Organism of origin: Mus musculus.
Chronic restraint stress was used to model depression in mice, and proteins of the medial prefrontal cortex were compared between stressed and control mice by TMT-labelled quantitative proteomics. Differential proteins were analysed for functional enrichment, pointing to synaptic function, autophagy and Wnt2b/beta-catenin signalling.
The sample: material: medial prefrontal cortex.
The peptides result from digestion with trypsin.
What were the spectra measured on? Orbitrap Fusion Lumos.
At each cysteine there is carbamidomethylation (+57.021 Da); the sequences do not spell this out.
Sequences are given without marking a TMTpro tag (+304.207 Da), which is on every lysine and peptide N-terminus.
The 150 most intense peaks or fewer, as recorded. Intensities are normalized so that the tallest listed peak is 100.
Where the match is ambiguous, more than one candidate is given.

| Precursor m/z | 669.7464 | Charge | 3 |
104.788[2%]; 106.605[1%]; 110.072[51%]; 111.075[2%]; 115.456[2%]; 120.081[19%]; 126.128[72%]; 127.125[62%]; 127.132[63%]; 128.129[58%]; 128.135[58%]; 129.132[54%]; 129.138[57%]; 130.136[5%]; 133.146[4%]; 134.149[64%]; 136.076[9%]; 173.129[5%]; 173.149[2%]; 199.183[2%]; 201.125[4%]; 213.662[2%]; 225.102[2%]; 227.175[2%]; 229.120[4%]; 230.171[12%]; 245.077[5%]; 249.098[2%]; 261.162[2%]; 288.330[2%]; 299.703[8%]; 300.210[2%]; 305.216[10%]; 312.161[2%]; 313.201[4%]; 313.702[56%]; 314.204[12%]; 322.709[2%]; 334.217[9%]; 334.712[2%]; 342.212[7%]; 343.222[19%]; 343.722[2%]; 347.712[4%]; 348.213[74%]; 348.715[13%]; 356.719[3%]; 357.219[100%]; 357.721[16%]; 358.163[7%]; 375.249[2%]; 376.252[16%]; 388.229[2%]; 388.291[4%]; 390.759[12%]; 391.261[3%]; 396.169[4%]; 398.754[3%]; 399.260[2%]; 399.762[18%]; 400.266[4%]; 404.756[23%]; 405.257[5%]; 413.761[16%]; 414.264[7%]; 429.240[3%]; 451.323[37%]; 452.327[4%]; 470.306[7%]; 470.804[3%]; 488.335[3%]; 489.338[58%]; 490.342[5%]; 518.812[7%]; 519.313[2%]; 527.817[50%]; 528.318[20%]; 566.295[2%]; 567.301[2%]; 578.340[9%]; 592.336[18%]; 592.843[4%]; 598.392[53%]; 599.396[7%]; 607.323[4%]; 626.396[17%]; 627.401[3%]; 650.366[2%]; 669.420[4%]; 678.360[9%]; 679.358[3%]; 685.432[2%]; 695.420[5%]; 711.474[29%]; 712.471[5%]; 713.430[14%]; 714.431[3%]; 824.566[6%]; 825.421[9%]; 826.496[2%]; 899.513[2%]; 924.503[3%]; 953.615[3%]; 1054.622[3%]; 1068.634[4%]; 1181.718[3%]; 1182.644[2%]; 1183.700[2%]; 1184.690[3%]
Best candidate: ALHSILDEILFK, 0.99
Mods: only the fixed ones
Elemental formula: C82[13C]14H157N17[15N]4O24
Precursor mass error: +5.6 ppm
Bond coverage: 11 of 11
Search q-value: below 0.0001
Protein: IQ calmodulin-binding motif-containing protein 1 (Iqcb1, Q8BP00)
Position in protein: 206-217
Protein's organism: Mus musculus
Fragment matches: 110.072 H immonium | 111.075 H immonium isotope | 120.081 F immonium | 126.128 tag reporter | 127.125 tag reporter | 127.132 tag reporter | 128.129 tag reporter | 128.135 tag reporter | 129.132 tag reporter | 129.138 tag reporter | 130.136 tag reporter | 133.146 tag reporter | 134.149 tag reporter | 173.129 internal SI-CO | 199.183 internal IL-CO | 201.125 internal SI | 227.175 internal IL | 229.120 internal LD | 245.077 internal DE | 261.162 internal LF | 299.703 y2^2 | 305.216 whole tag | 313.702 b3^2 | 314.204 b3^2 isotope | 348.213 b4-H2O^2 | 348.715 b4-H2O^2 isotope | 357.219 b4^2 | 357.721 b4^2 isotope | 358.163 internal LDE | 376.252 b1 | 404.756 b5-H2O^2 | 405.257 b5-H2O^2 isotope | 413.761 b5^2 | 414.264 b5^2 isotope | 451.323 y1 | 452.327 y1 isotope | 470.306 b6^2 | 470.804 b6^2 isotope | 489.338 b2 | 490.342 b2 isotope | 518.812 b7-H2O^2 | 519.313 b7-H2O^2 isotope | 527.817 b7^2 | 528.318 b7^2 isotope | 592.336 b8^2 | 592.843 b8^2 isotope | 598.392 y2 | 599.396 y2 isotope | 626.396 b3 | 627.401 b3 isotope | 685.432 a4 | 695.420 b4-H2O | 711.474 y3 | 712.471 y3 isotope | 713.430 b4 | 714.431 b4 isotope | 824.566 y4 | 953.615 y5 | 1054.622 b7 | 1068.634 y6 | 1181.718 y7